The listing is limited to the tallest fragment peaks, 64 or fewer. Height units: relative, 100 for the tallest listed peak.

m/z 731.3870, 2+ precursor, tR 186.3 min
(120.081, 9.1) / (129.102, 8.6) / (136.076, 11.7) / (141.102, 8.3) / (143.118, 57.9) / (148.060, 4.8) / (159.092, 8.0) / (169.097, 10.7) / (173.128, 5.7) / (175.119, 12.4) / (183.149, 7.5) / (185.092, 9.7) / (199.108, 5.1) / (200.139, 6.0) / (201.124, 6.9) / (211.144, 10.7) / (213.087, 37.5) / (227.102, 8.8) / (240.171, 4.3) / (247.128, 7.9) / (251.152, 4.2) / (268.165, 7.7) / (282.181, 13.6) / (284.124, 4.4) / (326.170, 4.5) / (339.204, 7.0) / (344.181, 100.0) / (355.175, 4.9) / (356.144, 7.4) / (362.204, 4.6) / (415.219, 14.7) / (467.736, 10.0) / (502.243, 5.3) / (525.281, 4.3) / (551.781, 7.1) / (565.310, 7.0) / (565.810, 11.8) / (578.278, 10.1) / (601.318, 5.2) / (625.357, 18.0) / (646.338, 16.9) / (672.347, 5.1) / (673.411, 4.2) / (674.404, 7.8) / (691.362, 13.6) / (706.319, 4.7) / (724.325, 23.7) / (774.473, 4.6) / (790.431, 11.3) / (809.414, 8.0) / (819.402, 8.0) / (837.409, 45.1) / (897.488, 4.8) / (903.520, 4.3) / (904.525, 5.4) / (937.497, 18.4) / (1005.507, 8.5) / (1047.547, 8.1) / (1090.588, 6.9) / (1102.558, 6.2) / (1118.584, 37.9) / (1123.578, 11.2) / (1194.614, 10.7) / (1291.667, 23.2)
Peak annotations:
362.204  y4
578.278  y6
691.362  y7
790.431  y8
937.497  y9
1123.578  y10
1194.614  y11
1291.667  y12
646.338  y12(2+)
268.165  b2
339.204  b3
525.281  b4
672.347  b5
129.102  y1-18
143.118  a1
240.171  a2
355.175  internal-PAW
502.243  internal-PAWF
120.081  Imm-F
159.092  Imm-W
Candidate peptides:
#1 [Carbamidomethyl]-IPAWFVISETGGK, very likely
Modifications: carbamidomethylation on the N-terminus | Calculated mass: 1460.7664 Da | Matched intensity: 31% | Order not shown by the fragments: S8-E9, T10-K13

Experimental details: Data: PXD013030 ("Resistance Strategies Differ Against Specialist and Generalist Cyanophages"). Experimental condition: organism: Synechococcus; treatment: cyanophage infection. The sample was digested using trypsin. Instrument: Q Exactive, HCD.